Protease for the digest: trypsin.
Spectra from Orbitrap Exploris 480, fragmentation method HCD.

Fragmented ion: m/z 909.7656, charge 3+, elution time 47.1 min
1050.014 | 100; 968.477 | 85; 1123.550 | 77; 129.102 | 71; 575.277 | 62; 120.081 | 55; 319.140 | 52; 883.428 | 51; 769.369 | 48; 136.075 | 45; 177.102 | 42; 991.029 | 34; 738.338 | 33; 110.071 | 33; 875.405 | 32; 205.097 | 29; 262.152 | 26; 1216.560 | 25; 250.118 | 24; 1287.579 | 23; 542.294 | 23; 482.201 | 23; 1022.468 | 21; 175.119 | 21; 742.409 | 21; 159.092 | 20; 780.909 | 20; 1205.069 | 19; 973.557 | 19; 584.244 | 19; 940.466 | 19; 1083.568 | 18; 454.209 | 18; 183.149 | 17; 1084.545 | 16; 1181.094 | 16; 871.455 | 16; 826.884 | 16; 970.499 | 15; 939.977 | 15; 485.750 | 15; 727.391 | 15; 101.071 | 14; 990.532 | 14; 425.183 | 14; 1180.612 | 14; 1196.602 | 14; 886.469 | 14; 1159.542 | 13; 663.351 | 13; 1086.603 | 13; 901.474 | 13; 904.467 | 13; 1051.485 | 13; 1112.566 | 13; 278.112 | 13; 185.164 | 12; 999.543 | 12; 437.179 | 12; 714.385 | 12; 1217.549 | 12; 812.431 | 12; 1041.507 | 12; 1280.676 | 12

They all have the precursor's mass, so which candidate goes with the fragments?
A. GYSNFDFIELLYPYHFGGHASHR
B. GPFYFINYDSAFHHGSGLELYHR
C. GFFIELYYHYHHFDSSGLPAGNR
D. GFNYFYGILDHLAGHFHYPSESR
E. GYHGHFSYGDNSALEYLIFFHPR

GFNYFYGILDHLAGHFHYPSESR, choice D. Matched fragment ions of the b and y series: 1 for A, 1 for B, 3 for C, 20 for D and 1 for E.

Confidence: high
Identified fragments:
* 110.071 = H immonium
* 120.081 = F immonium
* 136.075 = Y immonium
* 175.119 = y1
* 177.102 = a2
* 205.097 = b2
* 250.118 = int(NY-CO)
* 262.152 = y2
* 278.112 = int(NY)
* 319.140 = b3
* 425.183 = int(FNY)
* 454.209 = a4
* 482.201 = b4
* 575.277 = y5
* 738.338 = y6
* 769.369 = y13++
* 826.884 = y14++
* 875.405 = y7
* 883.428 = y15++
* 939.977 = y16++
* 968.477 = y17++
* 1022.468 = y8
* 1041.507 = y18-NH3++
* 1050.014 = y18++
* 1123.550 = y19++
* 1159.542 = y9
* 1205.069 = y20++
* 1216.560 = y10
* 1287.579 = y11